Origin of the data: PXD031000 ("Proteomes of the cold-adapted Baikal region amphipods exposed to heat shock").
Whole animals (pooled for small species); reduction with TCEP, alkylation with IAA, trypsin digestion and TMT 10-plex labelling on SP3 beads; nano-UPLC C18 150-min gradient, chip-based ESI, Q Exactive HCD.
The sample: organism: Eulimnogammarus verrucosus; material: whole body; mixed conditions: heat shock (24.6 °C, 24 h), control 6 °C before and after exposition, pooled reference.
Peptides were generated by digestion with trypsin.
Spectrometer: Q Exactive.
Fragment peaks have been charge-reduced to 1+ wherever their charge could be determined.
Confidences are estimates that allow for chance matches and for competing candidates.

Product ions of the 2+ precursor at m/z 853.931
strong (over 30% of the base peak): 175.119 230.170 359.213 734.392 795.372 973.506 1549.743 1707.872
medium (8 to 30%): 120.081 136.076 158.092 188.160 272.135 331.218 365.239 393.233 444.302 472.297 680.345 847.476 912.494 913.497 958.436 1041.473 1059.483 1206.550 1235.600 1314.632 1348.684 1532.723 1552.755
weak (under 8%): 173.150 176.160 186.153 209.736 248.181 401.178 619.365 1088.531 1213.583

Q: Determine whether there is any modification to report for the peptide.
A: Yes. Mods: a TMT 6/10/11-plex tag on the N-terminus.

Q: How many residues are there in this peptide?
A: Its length is 12 residues.

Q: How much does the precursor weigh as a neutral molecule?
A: The neutral mass is 1705.847 Da, from (m/z − 1.00728) × 2.

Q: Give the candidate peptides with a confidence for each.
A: (tmt)-YTGEDYTFVINR 99%

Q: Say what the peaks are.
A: 120.08 Imm-F, 136.08 Imm-Y, 158.09 y1-NH3, 175.12 y1, 230.17 intact tag, 272.14 y2-NH3, 365.24 a1, 393.23 b1, 680.35 b4, 795.37 b5, 912.49 y7, 958.44 b6, 1041.47 b7-H2O, 1059.48 b7, 1206.55 b8, 1213.58 y10, 1314.63 y11